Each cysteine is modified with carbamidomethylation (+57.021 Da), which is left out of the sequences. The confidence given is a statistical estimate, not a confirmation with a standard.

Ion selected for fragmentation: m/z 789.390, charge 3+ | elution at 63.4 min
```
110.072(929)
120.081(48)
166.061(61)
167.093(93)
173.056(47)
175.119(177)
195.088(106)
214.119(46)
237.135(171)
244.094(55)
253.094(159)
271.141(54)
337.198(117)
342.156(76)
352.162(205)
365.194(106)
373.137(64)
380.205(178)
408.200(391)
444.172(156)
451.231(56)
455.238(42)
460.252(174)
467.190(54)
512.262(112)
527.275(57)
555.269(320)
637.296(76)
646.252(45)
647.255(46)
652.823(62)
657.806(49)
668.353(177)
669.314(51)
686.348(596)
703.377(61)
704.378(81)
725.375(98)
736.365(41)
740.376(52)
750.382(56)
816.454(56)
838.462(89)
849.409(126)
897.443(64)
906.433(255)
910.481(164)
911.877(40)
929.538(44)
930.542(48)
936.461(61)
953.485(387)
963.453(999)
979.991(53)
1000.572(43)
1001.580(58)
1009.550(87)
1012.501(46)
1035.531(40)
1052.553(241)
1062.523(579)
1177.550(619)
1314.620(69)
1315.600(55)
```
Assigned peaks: 963.453 -> y9; 110.072 -> immonium H; 1177.550 -> y11; 686.348 -> y6; 1062.523 -> y10; 408.200 -> b4; 953.485 -> b9; 555.269 -> b5; 906.433 -> y8; 1052.553 -> b10; 352.162 -> internal DVH; 380.205 -> a4; 175.119 -> y1; 668.353 -> b6; 460.252 -> y4; 237.135 -> internal VH; 253.094 -> internal HD; 849.409 -> y7; 195.088 -> internal GH; 725.375 -> b7; 167.093 -> internal GH-CO; 838.462 -> b8; 342.156 -> internal GHF; 1314.620 -> y12; 897.443 -> y17-H2O++; 652.823 -> b12++; 527.275 -> a5; 750.382 -> b15-H2O++; 451.231 -> internal VHDV; 271.141 -> b3; 467.190 -> internal DVHD; 979.991 -> y18++; 657.806 -> y12++; 120.081 -> immonium F; 214.119 -> b2; 455.238 -> internal LGHF
What it could be:
* (carb)-GLGHFLGIDVHDVGGYPEGVER (prob. 99%)
Modifications: carbamylation on the N-terminus; Elemental formula: C105H156N30O33; Explained intensity: 80%; Cleavages seen: 17 of 21; Taxon: Homo sapiens; Residues whose order the peaks leave open: G1-L2, P17-E18, G19-E21

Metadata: Sample from Homo sapiens. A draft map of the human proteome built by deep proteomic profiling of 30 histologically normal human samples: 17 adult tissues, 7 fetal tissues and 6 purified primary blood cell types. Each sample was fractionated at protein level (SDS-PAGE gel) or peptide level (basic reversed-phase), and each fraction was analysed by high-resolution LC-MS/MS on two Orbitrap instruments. Recorded for this sample: clinical group: histologically normal; time: adult; material: CD4+ T cells; extract: basic reversed-phase peptide fractionation; method: basic reversed-phase fractionation, LTQ Orbitrap Velos; fraction: 16. MS/MS fragmentation: HCD.